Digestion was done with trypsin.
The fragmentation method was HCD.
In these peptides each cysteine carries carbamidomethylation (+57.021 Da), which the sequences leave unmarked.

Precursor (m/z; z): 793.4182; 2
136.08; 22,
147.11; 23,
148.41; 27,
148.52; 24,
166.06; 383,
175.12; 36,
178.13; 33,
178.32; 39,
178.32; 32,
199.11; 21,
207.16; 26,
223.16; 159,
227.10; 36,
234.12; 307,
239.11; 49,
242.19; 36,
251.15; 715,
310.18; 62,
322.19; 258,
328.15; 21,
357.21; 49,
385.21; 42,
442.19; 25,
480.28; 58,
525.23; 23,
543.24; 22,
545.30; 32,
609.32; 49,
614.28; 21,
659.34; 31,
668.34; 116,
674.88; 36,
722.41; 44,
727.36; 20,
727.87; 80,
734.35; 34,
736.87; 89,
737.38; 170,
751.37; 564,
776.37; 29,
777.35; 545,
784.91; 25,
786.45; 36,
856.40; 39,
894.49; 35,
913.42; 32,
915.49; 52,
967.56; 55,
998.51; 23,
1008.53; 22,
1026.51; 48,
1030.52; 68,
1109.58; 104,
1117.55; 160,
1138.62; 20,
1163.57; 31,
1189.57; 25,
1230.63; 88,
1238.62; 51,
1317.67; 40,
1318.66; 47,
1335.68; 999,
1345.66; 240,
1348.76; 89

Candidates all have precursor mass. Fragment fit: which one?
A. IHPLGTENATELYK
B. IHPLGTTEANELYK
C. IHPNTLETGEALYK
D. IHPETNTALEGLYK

Answer: D
The number of matched b and y ions is 8 for A, 9 for B, 8 for C and 14 for D.

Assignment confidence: firm
Fragment ions: 1335.68 y12, 251.15 b2, 223.16 a2, 668.34 y12 2+, 1109.58 y10, 736.87 y13 2+, 727.87 y13-H2O 2+, 310.18 y2, 480.28 y4, 1238.62 y11, 609.32 y5, 1318.66 y12-H2O M+1, 722.41 y6, 1317.67 y12-H2O, 227.10 int(PE), 894.49 y8, 659.34 y12-H2O 2+, 1163.57 b11, 442.19 int(PETN), 147.11 y1, 1008.53 y9, 136.08 imm(Y), 543.24 int(PETNT), 328.15 int(PET), 614.28 int(PETNTA), 199.11 int(PE-CO)